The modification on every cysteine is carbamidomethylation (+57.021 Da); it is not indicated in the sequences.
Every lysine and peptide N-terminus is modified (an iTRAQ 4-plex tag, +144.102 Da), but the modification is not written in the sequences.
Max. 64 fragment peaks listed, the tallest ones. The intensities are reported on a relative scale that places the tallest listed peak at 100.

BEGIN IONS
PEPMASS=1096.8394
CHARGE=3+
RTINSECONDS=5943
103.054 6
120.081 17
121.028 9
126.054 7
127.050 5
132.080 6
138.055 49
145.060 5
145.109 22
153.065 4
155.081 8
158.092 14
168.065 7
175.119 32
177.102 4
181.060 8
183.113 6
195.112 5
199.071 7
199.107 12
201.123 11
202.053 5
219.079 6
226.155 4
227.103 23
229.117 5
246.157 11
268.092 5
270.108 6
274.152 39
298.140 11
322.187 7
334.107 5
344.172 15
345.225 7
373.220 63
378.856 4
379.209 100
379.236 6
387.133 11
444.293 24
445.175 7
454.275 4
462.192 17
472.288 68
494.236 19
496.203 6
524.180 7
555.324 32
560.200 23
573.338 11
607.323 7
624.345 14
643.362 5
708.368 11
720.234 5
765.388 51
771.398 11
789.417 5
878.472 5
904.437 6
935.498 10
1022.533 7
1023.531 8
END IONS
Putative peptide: EVVTSEDGSDCPEAM[+15.9949]DLGTLSGIGTLDGFR
Confidence: very high
Modified residues: oxidation on M15 | Chemical formula: C133[13C]3H218N35[15N]O54S2 | Theoretical neutral mass: 3287.4932 Da | Intensity explained: 77% | Bonds covered: 16 of 29 | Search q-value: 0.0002 | Neutral mass: 3287.496 Da
Identified fragments:
- y3, 379.209
- b3, 472.288
- b2, 373.220
- y7, 765.388
- b1, 274.152
- b4-H2O, 555.324
- y1, 175.119
- a3, 444.293
- int. PE, 227.103
- int. PEAM[+15.9949]D, 560.200
- whole tag, 145.109
- y4, 494.236
- imm(F), 120.081
- y1-NH3, 158.092
- int. PE-CO, 199.107
- b6-H2O, 771.398
- y6, 708.368
- int. VT, 201.123
- int. CPE, 387.133
- int. PEA, 298.140
- b4, 573.338
- a1, 246.157
- y9, 935.498
- y10 13C, 1023.531
- y2, 322.187
- y5, 607.323
- y10, 1022.533
- a2, 345.225
- int. PEAM[+15.9949], 445.175
- b7, 904.437
- int. AM[+15.9949], 219.079
- int. VT-H2O, 183.113
- int. AM[+15.9949]D, 334.107
- y8, 878.472
- int. DL, 229.117
- int. GS-H2O, 127.050
- b6, 789.417
- int. GS, 145.060
- b3-H2O, 454.275

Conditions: This sample is of Homo sapiens origin. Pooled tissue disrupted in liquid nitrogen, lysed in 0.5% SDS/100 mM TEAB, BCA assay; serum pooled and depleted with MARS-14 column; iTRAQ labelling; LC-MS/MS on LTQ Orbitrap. The sample: material: brain vessel tissue; groups in itraq mix: control and three intracranial aneurysm subgroups (pooled). Protein cleavage by trypsin. Fragment spectra were generated by HCD and measured on LTQ Orbitrap.